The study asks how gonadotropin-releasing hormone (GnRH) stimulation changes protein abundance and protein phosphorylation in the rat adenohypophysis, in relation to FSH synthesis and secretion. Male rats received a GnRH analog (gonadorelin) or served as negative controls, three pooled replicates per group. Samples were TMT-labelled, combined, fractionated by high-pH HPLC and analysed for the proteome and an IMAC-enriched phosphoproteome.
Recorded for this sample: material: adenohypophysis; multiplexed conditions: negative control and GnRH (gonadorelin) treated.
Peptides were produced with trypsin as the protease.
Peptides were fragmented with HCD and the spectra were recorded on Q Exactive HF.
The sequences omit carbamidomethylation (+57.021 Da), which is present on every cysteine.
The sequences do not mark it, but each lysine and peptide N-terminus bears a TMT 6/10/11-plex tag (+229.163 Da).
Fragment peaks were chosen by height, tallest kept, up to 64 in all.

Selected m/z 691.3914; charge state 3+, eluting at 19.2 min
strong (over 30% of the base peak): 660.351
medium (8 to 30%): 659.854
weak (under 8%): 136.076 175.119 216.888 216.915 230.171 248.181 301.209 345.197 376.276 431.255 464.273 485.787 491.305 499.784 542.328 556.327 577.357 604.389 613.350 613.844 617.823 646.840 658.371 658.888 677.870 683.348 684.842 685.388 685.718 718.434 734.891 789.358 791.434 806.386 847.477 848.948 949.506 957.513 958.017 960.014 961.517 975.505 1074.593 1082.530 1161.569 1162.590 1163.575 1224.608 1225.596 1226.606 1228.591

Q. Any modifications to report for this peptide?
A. Nope.

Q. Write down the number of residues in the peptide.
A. Length: 11 residues.

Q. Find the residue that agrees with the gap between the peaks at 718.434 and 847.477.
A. The interval measures 129.043 and matches glutamate (E), residue mass 129.043.

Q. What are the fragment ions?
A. [(376.276, "y1 +K"), (491.305, "y2 +D"), (604.389, "y3 +I"), (718.434, "y4 +N"), (847.477, "y5 +E"), (961.517, "y6 +N"), (1074.593, "y7 +L"), (431.255, "b3^2+ +KNC"), (499.784, "b4^2+ +H"), (556.327, "b5^2+ +L"), (613.350, "b6^2+ +N"), (677.870, "b7^2+ +E"), (734.891, "b8^2+ +N"), (791.434, "b9^2+ +I"), (848.948, "b10^2+ +D"), (685.388, "parent-H2O^3+"), (685.718, "parent-NH3^3+"), (230.171, "cleaved tag")]

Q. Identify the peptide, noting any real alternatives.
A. KNCHLNENIDK (confidence 0.99)

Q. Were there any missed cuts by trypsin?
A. 1, namely after K1.

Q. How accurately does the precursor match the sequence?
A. Calc. m/z 691.3890, error +3.4 ppm.

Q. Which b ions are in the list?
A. b3, b4, b5, b6, b7, b8, b9 and b10.

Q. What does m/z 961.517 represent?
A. m/z 961.517 is y6: the last 6 residues (NENIDK), charge 1+.